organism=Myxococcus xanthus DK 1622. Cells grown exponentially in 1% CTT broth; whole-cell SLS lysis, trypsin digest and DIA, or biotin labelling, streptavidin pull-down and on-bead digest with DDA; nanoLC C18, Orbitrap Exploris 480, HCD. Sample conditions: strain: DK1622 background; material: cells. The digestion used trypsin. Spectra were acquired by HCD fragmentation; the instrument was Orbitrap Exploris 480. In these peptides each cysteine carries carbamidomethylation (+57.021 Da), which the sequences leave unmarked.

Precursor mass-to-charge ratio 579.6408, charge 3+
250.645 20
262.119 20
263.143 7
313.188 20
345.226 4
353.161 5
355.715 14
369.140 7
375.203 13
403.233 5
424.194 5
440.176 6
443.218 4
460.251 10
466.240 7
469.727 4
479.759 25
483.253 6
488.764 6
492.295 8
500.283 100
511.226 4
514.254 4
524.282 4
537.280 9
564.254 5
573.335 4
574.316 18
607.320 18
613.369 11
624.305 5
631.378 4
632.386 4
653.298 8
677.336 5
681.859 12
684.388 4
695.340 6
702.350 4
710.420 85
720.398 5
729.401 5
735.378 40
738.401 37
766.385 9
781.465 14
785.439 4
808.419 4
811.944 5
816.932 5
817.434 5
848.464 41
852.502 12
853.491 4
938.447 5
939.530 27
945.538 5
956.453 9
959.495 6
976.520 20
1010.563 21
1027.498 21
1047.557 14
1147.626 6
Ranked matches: {"NFLSQHASAAPLPLDR": "99%"}
Molecular formula: C77H121N23O23
Theoretical neutral mass: 1735.9006 Da
Error: +0.0 ppm
Cleavages seen: 12 of 15
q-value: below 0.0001
Precursor neutral mass: 1735.901 Da
Residues whose order the peaks leave open: S4-Q5, L14-R16
Explained peaks: {"403.233": "y3", "500.283": "y4", "250.645": "y4++", "613.369": "y5", "710.420": "y6", "355.715": "y6++", "781.465": "y7", "852.502": "y8", "939.530": "y9", "1010.563": "y10", "1147.626": "y11", "574.316": "y11++", "681.859": "y13++", "738.401": "y14++", "811.944": "y15++", "262.119": "b2", "375.203": "b3", "443.218": "b8++", "956.453": "b9", "1027.498": "b10", "514.254": "b10++", "483.253": "y4-NH3", "729.401": "y14-H2O++", "938.447": "b9-H2O", "469.727": "b9-H2O++", "424.194": "internal SQHA", "466.240": "internal LSQH"}